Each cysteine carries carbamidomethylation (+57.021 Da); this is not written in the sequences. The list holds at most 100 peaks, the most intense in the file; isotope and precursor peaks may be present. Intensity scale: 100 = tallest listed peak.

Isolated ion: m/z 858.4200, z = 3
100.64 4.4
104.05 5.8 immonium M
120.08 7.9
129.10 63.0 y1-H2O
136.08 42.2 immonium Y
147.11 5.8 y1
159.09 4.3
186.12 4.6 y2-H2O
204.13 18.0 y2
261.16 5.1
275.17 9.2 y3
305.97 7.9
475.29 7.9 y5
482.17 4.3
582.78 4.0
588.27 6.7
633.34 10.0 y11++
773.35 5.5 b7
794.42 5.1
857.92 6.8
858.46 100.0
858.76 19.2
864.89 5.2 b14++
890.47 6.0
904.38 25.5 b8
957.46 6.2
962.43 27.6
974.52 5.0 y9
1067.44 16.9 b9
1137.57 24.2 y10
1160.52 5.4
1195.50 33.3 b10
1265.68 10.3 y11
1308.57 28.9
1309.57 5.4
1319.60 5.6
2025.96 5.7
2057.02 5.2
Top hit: [Acetyl]-SRAEAESMYQIKYEELQSLAGK
Estimated confidence: 0.50
Precursor neutral mass: 2572.238 Da

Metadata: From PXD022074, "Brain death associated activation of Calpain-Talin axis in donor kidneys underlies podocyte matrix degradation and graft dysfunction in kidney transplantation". Sample origin: Homo sapiens. Sample details: run type: fraction series; material: kidney cortex biopsy, pooled; fraction: gel slice 13. Proteins were proteolysed with trypsin. Analysis was carried out on Q Exactive HF.